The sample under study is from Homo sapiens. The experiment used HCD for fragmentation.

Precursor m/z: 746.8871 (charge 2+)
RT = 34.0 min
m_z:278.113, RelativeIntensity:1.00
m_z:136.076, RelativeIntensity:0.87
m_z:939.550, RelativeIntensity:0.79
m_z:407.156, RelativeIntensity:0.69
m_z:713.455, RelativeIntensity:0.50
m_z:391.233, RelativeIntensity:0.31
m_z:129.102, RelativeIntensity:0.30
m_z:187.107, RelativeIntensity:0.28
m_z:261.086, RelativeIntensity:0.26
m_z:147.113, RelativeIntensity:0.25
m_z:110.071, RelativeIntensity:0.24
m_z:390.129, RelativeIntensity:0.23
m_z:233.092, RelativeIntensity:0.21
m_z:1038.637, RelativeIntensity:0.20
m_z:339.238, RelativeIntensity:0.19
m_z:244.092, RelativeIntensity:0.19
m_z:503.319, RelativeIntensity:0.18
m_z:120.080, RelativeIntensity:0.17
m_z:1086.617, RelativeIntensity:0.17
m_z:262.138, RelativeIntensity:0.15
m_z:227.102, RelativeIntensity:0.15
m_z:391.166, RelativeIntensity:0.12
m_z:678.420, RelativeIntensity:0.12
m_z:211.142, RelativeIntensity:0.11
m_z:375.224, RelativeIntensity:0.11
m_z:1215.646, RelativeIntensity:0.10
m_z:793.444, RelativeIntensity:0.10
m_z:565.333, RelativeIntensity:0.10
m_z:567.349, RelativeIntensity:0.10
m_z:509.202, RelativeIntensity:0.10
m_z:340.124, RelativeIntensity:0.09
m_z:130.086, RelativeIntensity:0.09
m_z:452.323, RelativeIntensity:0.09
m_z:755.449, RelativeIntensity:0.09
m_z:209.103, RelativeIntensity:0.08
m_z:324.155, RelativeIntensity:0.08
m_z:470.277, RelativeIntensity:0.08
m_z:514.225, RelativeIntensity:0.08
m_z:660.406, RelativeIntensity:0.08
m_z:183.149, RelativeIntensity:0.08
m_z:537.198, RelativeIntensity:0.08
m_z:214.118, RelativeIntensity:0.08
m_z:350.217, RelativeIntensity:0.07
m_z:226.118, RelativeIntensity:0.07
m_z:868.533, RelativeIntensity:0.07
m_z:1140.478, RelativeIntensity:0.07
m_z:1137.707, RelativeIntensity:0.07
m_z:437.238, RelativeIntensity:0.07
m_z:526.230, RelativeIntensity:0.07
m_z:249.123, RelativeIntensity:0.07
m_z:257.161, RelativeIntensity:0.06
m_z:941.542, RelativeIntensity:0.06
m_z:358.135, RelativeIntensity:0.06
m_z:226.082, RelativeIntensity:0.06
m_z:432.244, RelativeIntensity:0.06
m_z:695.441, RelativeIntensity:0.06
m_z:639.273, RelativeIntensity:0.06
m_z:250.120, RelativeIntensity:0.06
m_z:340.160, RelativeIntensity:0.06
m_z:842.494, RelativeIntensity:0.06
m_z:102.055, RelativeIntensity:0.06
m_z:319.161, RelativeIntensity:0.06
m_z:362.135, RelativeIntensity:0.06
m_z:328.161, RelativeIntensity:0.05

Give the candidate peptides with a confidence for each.
YNEFPEPIKLDK (very strong, 99%)

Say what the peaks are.
278.113 b(2) | 136.076 immonium Y | 939.550 y(8) | 407.156 b(3) | 713.455 y(6) | 129.102 y(1)-H2O | 261.086 b(2)-NH3 | 147.113 y(1) | 390.129 b(3)-NH3 | 339.238 int PIK | 244.092 int NE | 503.319 y(4) | 120.080 immonium F | 1086.617 y(9) | 262.138 y(2) | 227.102 int PE | 678.420 int PEPIKL | 211.142 int PI | 375.224 y(3) | 565.333 int PEPIK | 567.349 int PIKLD | 130.086 y(1)-NH3 | 452.323 int PIKL | 324.155 int PEP | 470.277 y(8)++ | 183.149 int PI-CO | 537.198 b(4)-NH3 | 437.238 int PEPI | 226.082 int NE-H2O | 695.441 y(6)-H2O | 250.120 a(2) | 842.494 y(7) | 102.055 immonium E